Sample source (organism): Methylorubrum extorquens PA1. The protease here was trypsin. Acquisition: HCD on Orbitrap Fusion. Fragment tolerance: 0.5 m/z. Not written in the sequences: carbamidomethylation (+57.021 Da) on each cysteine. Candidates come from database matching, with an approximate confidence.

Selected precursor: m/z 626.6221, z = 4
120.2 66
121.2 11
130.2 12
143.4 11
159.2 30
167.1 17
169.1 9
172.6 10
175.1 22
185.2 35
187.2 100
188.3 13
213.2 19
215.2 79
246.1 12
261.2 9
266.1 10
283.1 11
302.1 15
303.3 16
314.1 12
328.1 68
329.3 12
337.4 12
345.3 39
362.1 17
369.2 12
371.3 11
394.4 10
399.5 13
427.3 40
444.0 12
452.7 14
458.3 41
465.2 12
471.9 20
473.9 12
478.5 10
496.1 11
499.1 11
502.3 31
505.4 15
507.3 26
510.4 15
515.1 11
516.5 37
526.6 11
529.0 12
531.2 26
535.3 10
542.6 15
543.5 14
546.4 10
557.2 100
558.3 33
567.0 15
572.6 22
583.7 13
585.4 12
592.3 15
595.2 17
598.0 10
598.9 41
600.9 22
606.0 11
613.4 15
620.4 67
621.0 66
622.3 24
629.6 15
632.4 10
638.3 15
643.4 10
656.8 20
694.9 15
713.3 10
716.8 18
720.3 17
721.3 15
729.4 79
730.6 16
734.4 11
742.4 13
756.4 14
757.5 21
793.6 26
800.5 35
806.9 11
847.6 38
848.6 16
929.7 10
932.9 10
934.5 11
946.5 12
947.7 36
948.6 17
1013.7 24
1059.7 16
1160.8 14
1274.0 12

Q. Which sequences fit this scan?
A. TLLVPVTLHDALPSVFATAVLVAR
Probability correct: 99%
Alternatives: none in contention

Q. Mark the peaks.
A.
  120.2 immonium F
  175.1 y1
  187.2 a2
  215.2 b2
  246.1 y2
  328.1 b3
  345.3 y3
  427.3 b4
  458.3 y4
  557.2 y5
  558.3 y5 13C
  729.4 y7
  730.6 y7 13C
  800.5 y8
  947.7 y9
  948.6 y9 13C

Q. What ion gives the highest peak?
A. Ion y5 is the peak at m/z 557.2: the last 5 residues (VLVAR), charge 1+.